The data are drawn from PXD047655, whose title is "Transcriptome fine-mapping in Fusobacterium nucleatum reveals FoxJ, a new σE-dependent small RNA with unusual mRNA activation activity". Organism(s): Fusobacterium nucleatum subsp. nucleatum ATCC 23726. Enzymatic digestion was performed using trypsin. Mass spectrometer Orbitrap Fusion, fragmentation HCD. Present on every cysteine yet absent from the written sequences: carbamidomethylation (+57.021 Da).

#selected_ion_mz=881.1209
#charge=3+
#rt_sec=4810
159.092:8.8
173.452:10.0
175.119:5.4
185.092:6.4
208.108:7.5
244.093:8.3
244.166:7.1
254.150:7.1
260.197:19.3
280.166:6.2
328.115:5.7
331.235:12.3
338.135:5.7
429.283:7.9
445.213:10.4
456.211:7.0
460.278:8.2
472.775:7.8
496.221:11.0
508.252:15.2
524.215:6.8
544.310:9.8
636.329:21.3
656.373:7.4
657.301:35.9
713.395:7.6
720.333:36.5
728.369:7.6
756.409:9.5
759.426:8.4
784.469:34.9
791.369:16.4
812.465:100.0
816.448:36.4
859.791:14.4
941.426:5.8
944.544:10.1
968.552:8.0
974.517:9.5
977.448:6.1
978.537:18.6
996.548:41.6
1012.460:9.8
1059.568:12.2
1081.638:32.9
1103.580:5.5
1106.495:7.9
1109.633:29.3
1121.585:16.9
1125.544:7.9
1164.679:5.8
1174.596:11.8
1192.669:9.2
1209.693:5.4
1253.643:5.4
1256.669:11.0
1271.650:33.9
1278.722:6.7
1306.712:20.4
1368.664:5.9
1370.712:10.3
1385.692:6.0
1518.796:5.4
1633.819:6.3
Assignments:
y2 +LK: 260.197
y3 +A: 331.235
y4 +E: 460.278
y7 +GLE: 759.426
y8 +G: 816.448
y9 +K: 944.544
y9 2+: 472.775
y10 +D: 1059.568
y11 +D: 1174.596
y12 +P: 1271.650
y12 2+: 636.329
y13 +N: 1385.692
b6: 656.373
b7 +G: 713.395
b8 +V: 812.465
b10 +PS: 996.548
b11 +I: 1109.633
b12 +M[Oxidation]: 1256.669
b13 +N: 1370.712
y12-H2O: 1253.643
y13-NH3: 1368.664
b3-H2O: 254.150
b10-H2O: 978.537
b12-CH4SO: 1192.669
b13-CH4SO: 1306.712
b15-CH4SO: 1518.796
b16-CH4SO: 1633.819
a3: 244.166
a8: 784.469
a10: 968.552
a11: 1081.638
precursor-CH4SO 3+: 859.791
internal-PS: 185.092
internal-PDD: 328.115
internal-PSIM[Oxidation]: 445.213
internal-PDDK: 456.211
Proposed peptide: GTIIRDGVPSIM[Oxidation]NPDDKGGLEEALK
Match probability: 0.99
Mods: oxidation on M12
Precursor error: -0.8 ppm
Intensity explained: 67%
Backbone bonds with an ion: 15 of 24
From protein: Electron transfer flavoprotein domain protein (etfB, D5RDU8)
Neutral mass: 2640.341 Da
Stretches of unproven order: G1-D6, P9-S10, G19-E21, L24-K25